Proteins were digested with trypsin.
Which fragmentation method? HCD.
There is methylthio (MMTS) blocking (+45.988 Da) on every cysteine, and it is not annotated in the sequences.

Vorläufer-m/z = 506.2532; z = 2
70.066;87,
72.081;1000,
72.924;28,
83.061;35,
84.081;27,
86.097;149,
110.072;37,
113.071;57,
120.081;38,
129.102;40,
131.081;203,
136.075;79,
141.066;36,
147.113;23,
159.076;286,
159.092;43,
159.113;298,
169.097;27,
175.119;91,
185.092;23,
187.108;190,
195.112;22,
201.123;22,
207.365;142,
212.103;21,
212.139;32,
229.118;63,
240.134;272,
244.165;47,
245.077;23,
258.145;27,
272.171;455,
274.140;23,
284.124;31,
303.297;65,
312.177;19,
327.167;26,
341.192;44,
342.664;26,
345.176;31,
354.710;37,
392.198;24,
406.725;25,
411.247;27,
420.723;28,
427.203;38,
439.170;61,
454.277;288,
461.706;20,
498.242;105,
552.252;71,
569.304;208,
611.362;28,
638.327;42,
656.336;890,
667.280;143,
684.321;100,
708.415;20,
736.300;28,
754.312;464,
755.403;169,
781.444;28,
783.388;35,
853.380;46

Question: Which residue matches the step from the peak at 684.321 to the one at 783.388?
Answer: Subtraction gives 99.067, which matches the residue mass of valine (V) (99.068).

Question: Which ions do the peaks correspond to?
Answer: [(72.081, "Imm-V"), (86.097, "Imm-L/I"), (110.072, "Imm-H"), (159.092, "Imm-W"), (175.119, "y1"), (201.123, "a2"), (229.118, "b2"), (342.664, "y5++"), (392.198, "y6++"), (427.203, "y3"), (498.242, "y4"), (684.321, "y5"), (783.388, "y6")]

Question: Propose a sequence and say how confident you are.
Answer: LDVWAHDR [firm]

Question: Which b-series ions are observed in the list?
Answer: b2.

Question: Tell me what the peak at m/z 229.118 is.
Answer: m/z 229.118, ion b2, the first 2 residues (LD), charge 1+.

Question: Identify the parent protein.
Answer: RNA-binding protein 20 (Rbm20, Q3UQS8), residues 690 to 697.